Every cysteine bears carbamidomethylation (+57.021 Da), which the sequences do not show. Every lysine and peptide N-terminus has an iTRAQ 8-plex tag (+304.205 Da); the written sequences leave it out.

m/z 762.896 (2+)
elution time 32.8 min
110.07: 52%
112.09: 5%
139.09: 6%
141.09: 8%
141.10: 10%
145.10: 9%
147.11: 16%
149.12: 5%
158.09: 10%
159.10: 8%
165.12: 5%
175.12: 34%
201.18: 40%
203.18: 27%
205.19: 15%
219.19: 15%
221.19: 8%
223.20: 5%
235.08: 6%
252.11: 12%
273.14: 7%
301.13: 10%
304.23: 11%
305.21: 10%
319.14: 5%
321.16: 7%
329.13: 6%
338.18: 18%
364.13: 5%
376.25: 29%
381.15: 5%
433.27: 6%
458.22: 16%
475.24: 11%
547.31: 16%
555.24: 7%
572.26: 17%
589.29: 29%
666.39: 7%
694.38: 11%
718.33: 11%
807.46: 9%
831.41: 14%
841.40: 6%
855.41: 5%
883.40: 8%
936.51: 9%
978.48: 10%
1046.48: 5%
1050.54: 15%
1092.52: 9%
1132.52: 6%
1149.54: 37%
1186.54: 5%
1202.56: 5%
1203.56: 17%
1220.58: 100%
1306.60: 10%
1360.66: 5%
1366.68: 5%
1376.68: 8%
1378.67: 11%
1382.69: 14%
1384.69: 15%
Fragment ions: y1 175.12, y2 338.18, y3 475.24, y4 589.29, y5 718.33, y6 831.41, y7 978.48, y8 1092.52, y9 1149.54, b1 376.25, b2 433.27, b3 547.31, b4 694.38, b5 807.46, b6 936.51, b7 1050.54, y1-17 158.09, y2-17 321.16, y3-17 458.22, y4-17 572.26, y9-17 1132.52, a4 666.39, internal NH 252.11, internal HY-28 273.14, internal HY 301.13, internal GNF 319.14, internal ENH 381.15, imm. H 110.07, imm. R-17 112.09, cleaved tag 305.21
First choice: AGNFLENHYR (confidence 0.99)
Theoretical neutral mass: 1523.7788 Da
Bond coverage: 9 of 9
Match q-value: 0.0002
Residues the ladder does not order: none

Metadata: The sample was obtained from Capra hircus. The digesting enzyme was trypsin. The instrument was Q Exactive HF.